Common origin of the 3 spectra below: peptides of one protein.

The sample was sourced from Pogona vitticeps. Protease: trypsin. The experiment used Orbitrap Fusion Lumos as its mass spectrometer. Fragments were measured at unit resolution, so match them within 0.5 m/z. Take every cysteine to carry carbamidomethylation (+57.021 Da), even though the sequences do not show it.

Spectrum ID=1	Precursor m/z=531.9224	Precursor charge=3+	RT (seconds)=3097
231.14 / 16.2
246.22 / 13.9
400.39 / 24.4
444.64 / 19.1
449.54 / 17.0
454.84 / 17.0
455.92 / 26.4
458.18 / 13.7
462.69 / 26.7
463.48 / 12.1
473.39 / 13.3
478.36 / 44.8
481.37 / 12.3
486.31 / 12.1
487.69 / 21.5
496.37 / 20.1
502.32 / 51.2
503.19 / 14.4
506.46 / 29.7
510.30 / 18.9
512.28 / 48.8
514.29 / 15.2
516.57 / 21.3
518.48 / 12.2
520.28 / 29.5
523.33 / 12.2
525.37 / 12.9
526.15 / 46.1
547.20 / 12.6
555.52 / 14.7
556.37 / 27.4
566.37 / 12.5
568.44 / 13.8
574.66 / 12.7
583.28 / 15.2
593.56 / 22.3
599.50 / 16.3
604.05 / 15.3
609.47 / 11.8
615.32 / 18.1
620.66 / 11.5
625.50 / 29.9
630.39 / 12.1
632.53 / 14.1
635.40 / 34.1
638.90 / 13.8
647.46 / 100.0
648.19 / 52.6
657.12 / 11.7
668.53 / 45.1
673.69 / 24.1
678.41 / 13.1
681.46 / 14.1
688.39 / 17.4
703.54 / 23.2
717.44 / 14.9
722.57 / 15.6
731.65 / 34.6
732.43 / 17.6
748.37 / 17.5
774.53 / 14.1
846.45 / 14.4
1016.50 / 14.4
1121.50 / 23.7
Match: MNVKDEELDEMLK (almost certain, 99%)
Fragment ions: 526.15 parent-18^3, 731.65 y12^2, 635.40 y5, 625.50 y10^2, 520.28 y4, 1121.50 y9, 748.37 y6, 717.44 b6, 846.45 b7, 246.22 b2, 473.39 b4

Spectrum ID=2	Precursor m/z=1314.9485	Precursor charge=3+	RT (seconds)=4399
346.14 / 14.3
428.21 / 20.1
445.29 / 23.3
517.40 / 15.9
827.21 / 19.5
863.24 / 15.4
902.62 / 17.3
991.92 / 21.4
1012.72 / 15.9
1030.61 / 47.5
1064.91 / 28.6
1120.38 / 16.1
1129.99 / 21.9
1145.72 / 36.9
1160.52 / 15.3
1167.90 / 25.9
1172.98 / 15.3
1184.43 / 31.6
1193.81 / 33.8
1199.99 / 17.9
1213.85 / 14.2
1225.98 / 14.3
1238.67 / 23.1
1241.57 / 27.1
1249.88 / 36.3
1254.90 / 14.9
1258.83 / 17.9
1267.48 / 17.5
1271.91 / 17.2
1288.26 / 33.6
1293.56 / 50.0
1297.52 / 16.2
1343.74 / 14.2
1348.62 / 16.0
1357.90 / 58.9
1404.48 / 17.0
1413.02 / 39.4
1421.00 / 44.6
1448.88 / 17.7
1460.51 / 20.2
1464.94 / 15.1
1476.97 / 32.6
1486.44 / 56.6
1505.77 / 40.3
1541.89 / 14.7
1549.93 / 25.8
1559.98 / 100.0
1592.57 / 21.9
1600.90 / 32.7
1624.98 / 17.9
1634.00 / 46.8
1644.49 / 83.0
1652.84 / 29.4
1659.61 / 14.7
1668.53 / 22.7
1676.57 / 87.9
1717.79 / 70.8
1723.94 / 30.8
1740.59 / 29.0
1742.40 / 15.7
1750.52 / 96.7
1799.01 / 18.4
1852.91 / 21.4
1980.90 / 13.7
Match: GSSNVFSM(ox)FEQSQIQEFKEAFSCIDQNRDGIISK (almost certain, 99%)
Fragment ions: 1676.57 y28^2, 1030.61 y9, 1421.00 y24^2, 1505.77 y13, 1145.72 y10, 1249.88 y21^2, 1723.94 y15, 1652.84 y14, 1064.91 y18^2, 445.29 b5, 1852.91 y16, 428.21 b5-17, 827.21 y14^2, 1799.01 b31^2, 1258.83 y11, 1199.99 y30^3 or b31^3, 902.62 y8, 517.40 y5, 1742.40 b30^2, 346.14 b4, 1980.90 y17

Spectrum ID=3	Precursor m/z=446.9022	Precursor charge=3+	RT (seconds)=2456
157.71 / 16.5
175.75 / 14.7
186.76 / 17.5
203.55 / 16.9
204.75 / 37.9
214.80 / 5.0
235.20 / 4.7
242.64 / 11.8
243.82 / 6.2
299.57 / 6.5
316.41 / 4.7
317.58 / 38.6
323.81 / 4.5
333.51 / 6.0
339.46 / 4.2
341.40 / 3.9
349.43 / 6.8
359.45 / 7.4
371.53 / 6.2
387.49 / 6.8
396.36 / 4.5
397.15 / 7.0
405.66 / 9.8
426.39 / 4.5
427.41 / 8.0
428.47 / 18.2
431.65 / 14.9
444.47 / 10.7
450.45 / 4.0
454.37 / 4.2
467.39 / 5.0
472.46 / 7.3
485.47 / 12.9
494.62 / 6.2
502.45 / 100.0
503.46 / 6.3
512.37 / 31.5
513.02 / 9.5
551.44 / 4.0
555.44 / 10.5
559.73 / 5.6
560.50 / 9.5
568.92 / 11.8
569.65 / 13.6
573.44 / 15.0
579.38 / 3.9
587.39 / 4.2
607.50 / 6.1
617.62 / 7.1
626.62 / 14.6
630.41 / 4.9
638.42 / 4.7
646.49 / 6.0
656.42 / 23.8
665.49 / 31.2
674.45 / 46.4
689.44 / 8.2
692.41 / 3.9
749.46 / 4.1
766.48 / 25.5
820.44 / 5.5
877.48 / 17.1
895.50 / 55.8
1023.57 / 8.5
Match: SDLKETYGQLGK (almost certain, 99%)
Fragment ions: 502.45 y5, 895.50 y8, 674.45 b6, 317.58 y3, 665.49 y6, 766.48 y7, 656.42 b6-18, 428.47 y4-17, 877.48 b8-17 or y8-18, 573.44 b5, 626.62 y11^2, 485.47 y5-17, 444.47 b4, 555.44 b5-18, 1023.57 y9, 427.41 b4-17 or y4-18, 503.46 y5 isotope, 333.51 y6^2, 316.41 b3, 426.39 b4-18

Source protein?
Myosin regulatory light chain 2, atrial isoform (MYL7, A0A6J0UJ33).

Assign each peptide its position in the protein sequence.
GSSNVFSMFEQSQIQEFKEAFSCIDQNRDGIISK (18-51), SDLKETYGQLGK (52-63), MNVKDEELDEMLK (64-76).

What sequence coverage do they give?
The covered part amounts to 59 of 172 residues (34%).